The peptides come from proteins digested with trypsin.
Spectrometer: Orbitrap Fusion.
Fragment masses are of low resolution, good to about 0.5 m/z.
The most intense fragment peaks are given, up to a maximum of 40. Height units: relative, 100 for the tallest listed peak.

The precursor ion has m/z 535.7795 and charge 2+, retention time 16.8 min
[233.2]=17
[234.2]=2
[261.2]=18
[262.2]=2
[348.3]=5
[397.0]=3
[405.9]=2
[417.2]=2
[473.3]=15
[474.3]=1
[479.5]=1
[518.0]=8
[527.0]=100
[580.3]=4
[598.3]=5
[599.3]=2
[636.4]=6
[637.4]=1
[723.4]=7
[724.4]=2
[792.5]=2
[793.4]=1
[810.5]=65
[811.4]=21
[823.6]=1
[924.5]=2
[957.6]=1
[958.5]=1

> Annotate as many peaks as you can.
233.2 [a(2)], 261.2 [b(2)], 348.3 [b(3)], 397.0 [y(7)-H2O^2], 405.9 [y(7)^2], 417.2 [b(4)-H2O], 473.3 [y(4)], 474.3 [y(4) isotope], 527.0 [p-H2O^2], 580.3 [b(5)-H2O], 598.3 [b(5)], 599.3 [b(5) isotope], 636.4 [y(5)], 637.4 [y(5) isotope], 723.4 [y(6)], 724.4 [y(6) isotope], 792.5 [y(7)-H2O], 810.5 [y(7)], 811.4 [y(7) isotope], 924.5 [b(8)]

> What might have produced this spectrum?
LFSSYPQTK (0.99)